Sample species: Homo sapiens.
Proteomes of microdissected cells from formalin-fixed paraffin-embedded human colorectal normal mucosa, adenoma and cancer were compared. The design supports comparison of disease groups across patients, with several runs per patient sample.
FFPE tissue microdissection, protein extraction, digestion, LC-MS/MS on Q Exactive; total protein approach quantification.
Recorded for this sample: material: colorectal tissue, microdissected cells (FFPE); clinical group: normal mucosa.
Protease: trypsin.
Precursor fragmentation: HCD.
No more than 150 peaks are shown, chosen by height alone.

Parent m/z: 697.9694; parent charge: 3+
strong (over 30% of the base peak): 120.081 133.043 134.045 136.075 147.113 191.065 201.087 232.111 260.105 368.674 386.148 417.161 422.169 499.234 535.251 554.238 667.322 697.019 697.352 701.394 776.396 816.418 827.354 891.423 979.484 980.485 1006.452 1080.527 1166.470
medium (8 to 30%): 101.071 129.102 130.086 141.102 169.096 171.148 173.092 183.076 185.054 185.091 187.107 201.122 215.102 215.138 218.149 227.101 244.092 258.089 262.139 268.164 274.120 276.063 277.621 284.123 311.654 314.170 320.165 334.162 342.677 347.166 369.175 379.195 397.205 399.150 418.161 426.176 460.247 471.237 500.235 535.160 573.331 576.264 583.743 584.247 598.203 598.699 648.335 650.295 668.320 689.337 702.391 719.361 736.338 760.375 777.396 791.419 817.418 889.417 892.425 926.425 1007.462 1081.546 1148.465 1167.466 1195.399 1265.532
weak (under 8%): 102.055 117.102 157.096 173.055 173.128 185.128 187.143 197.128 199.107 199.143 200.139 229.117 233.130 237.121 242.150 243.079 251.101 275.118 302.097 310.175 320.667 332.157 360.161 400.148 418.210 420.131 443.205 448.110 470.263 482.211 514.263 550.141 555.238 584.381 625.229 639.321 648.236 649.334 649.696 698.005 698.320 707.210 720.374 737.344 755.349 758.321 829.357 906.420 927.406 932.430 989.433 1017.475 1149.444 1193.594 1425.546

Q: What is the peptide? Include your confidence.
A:
1. PAPC(+57.02)QIC(+57.02)VC(+57.02)DN(+0.98)GAILC(+57.02)DK: 99%

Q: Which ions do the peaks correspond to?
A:
101.071	imm Q
129.102	y1-H2O
130.086	y1-NH3
133.043	imm C(cam)
141.102	a2
147.113	y1
169.096	b2
242.150	int(GAI)
244.092	int(N(+0.98)GA)
262.139	y2
386.148	int(PC(+57.02)Q)
422.169	y3
426.176	b4
448.110	int(C(+57.02)DN(+0.98)G)
499.234	int(PC(+57.02)QI)
500.235	int(PC(+57.02)QI) 13C
535.160	int(C(+57.02)VC(+57.02)D)
535.251	y4
554.238	b5
555.238	b5 13C
583.743	y10^2
648.335	y5
649.334	y5 13C
650.295	b6-NH3
667.322	b6
668.320	b6 13C
776.396	y7
777.396	y7 13C
827.354	b7
891.423	y8
892.425	y8 13C
926.425	b8
989.433	y9-NH3
1006.452	y9
1007.462	y9 13C
1148.465	y10-H2O
1149.444	y10-NH3
1166.470	y10
1167.466	y10 13C
1265.532	y11

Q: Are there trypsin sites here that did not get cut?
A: None present.

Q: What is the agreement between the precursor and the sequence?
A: m/z calculated: 697.9704. Resulting error: -1.4 ppm.